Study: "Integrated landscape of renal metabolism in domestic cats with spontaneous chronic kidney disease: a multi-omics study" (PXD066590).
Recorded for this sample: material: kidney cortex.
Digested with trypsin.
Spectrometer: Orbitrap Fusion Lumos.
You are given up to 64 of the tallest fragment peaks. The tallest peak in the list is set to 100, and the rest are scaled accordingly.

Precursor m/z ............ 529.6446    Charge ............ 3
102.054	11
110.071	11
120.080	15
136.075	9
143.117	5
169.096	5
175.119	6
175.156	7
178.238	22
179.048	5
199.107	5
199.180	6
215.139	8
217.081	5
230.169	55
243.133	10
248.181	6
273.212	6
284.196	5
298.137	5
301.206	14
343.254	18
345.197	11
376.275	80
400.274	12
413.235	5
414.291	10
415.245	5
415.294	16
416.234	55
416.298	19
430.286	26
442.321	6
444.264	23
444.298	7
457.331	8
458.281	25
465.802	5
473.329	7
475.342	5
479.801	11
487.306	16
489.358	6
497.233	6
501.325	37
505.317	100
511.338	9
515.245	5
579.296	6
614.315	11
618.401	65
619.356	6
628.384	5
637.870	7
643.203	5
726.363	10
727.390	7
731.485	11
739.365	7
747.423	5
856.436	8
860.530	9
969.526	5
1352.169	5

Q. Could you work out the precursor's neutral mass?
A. It comes to 1585.912 Da, via (m/z − 1.00728) × 3.

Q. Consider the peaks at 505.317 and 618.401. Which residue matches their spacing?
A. Subtraction gives 113.084, which matches the residue mass of leucine or isoleucine (L/I) (113.084).

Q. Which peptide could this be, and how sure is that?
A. VSEQGLIEILEK[TMT6plex] (0.99)

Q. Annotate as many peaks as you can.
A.
mz,ion
102.054,Imm-E
169.096,b2-H2O
230.169,tag ion
284.196,internal-GLI
298.137,b3-H2O
376.275,y1
413.235,internal-GLIE
487.306,y6 2+
505.317,y2
614.315,b6
618.401,y3
727.390,b7
731.485,y4
856.436,b8
860.530,y5
969.526,b9

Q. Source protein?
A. Programmed cell death 5 (PDCD5, A0ABI7W7V1), residues 159 to 170.

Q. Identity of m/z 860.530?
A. m/z 860.530: y5, the last 5 residues (EILEK), charge 1+.